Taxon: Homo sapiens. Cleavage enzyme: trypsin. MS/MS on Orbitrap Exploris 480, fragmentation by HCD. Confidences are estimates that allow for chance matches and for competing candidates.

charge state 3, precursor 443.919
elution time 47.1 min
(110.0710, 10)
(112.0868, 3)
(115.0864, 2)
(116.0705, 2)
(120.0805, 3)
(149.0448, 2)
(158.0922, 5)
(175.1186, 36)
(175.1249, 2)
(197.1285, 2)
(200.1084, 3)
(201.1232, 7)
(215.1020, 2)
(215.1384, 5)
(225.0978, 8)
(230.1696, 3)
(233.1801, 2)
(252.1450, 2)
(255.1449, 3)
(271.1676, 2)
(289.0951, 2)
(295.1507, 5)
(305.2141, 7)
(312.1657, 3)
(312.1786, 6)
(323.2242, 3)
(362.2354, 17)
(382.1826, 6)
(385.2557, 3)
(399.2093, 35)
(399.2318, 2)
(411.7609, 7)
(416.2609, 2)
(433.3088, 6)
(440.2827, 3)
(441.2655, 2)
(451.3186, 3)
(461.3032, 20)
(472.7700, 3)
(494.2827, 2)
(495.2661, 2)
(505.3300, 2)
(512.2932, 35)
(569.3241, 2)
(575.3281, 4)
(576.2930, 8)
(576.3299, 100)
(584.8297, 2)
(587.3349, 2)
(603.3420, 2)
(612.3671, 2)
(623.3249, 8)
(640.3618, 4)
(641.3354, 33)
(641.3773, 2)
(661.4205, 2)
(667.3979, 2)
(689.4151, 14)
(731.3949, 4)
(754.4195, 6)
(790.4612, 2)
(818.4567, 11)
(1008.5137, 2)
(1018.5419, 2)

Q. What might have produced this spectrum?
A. [TMTpro]-GVDIEISHR
Posterior probability: 99%

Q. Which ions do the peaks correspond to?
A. Imm-H = 110.0710 | Imm-R-NH3 = 112.0868 | y1-NH3 = 158.0922 | y1 = 175.1186 | y3 2+ = 200.1084 | int IS = 201.1232 | int VD = 215.1020 | int SH = 225.0978 | y6 3+ = 252.1450 | y2-NH3 = 295.1507 | whole tag = 305.2141 | y5-H2O 2+ = 312.1657 | y2 = 312.1786 | b1 = 362.2354 | y3-NH3 = 382.1826 | y3 = 399.2093 | a2 = 433.3088 | b2 = 461.3032 | y4-H2O = 494.2827 | y4-NH3 = 495.2661 | y4 = 512.2932 | b3 = 576.3299 | y5-H2O = 623.3249 | y5 = 641.3354 | a4 = 661.4205 | b4 = 689.4151 | y6 = 754.4195 | a5 = 790.4612 | b5 = 818.4567